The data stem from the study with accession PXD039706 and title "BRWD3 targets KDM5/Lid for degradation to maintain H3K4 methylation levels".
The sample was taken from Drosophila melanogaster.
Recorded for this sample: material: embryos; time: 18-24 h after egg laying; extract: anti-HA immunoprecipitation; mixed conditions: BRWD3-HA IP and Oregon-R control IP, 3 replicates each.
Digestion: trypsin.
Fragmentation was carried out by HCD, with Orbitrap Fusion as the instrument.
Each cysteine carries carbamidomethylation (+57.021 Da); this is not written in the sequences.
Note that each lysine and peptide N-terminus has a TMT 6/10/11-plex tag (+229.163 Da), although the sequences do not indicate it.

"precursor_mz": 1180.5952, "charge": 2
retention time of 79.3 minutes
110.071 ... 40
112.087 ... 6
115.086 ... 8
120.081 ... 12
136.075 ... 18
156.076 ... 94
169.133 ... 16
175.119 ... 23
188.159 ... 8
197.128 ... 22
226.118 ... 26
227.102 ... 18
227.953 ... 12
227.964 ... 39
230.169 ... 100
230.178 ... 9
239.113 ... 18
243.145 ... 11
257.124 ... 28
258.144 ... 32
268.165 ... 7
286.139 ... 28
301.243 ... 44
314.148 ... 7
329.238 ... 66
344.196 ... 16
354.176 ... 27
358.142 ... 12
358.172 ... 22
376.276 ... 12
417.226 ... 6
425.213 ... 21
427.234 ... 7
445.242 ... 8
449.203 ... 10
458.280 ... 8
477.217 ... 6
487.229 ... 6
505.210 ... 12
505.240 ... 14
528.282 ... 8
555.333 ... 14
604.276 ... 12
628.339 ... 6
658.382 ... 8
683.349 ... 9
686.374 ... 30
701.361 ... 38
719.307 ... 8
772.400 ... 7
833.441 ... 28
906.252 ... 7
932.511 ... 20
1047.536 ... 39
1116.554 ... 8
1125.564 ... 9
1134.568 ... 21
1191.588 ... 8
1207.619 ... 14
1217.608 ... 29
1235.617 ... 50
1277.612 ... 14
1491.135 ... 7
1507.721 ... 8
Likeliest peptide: VPEMFVDSTPQQAPVFTTH
Certainty: 0.99
PTMs: only the fixed ones
Molecular formula: C104[13C]4H163N24[15N]O32S
Mass error: +1.6 ppm
Share of listed intensity explained: 79%
Cleavages seen: 14 of 18
Protein's organism: Drosophila melanogaster
Termini: one end was not made by the enzyme
Residues whose order the peaks leave open: P2-E3, P10-Q12, P14-V15
Labelled peaks: 230.169 = whole tag | 156.076 = y1 | 329.238 = b1 | 1235.617 = b9 | 301.243 = a1 | 110.071 = immonium H | 1047.536 = b7 | 701.361 = y6 | 686.374 = b4 | 1217.608 = b9-H2O | 833.441 = b5 | 286.139 = int. STP | 257.124 = y2 | 354.176 = int. PQQ | 226.118 = int. PQ | 358.172 = y3 | 197.128 = int. PV | 425.213 = int. PQQA | 1134.568 = b8 | 932.511 = b6 | 239.113 = y2-H2O | 227.102 = int. PE | 169.133 = int. PV-CO | 344.196 = int. PVF | 505.240 = y4 | 555.333 = b3 | 1207.619 = a9 | 505.210 = int. PEMF | 604.276 = int. PEMFV | 120.081 = immonium F | 358.142 = int. PEM | 449.203 = int. FVDS | 1125.564 = y10 | 683.349 = y6-H2O | 658.382 = a4 | 1116.554 = b8-H2O | 445.242 = int. PVFT | 719.307 = int. PEMFVD | 772.400 = y7 | 268.165 = int. APV | 487.229 = y4-H2O